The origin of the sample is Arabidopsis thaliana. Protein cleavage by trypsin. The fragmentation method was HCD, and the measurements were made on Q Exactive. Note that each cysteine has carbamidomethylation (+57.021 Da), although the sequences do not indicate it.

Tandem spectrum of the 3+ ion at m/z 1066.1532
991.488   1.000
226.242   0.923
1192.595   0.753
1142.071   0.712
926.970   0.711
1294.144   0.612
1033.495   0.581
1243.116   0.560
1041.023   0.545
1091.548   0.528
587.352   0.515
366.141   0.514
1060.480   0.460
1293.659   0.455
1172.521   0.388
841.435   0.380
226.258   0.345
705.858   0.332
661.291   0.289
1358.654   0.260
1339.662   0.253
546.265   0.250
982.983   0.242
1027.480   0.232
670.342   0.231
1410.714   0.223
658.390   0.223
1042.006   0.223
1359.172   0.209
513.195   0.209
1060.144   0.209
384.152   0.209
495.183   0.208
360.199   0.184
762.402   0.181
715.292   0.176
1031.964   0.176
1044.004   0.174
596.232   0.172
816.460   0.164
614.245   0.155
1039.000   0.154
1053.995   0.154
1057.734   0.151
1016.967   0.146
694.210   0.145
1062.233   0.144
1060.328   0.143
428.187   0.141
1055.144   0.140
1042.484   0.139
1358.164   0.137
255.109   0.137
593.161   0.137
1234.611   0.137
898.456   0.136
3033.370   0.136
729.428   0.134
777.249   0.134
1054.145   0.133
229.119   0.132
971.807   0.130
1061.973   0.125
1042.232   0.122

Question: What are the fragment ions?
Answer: y5+ = 587.35, y6+ = 658.39, y7+ = 729.43, y8+ = 816.46, y13+ = 1339.66, y13++ = 670.34, y14+ = 1410.71, y14++ = 705.86, y15++ = 762.40, y17++ = 841.44, y18++ = 898.46, y19++ = 926.97, y20++ = 991.49, y21++ = 1041.02, y22++ = 1091.55, y23++ = 1142.07, y24++ = 1192.60, y25++ = 1243.12, y27++ = 1358.16, y20-NH3++ = 982.98, y25-NH3++ = 1234.61, b4-H3PO4+ = 384.15, b5-H3PO4+ = 513.20, b5-H2O+ = 593.16, b6-H3PO4+ = 614.25, b6-H2O+ = 694.21, b7-H3PO4+ = 715.29, parent-H3PO4+++ = 1033.50, parent-H2O+++ = 1060.14, parent-NH3+++ = 1060.48, VE internal = 229.12

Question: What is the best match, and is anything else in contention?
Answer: EGS(+79.97)QETTTTTVEGNGTIAGQNSHSAAPTTLR [near certain]

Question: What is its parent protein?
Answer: 2-oxoglutarate and iron-dependent oxygenase domain-containing protein CP2 (CP2, P0DO23), residues 7 to 37 (other genes whose proteins hold it: 1).

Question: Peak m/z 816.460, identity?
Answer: m/z 816.460 corresponds to y8+, i.e. the last 8 residues (SAAPTTLR), charge 1+.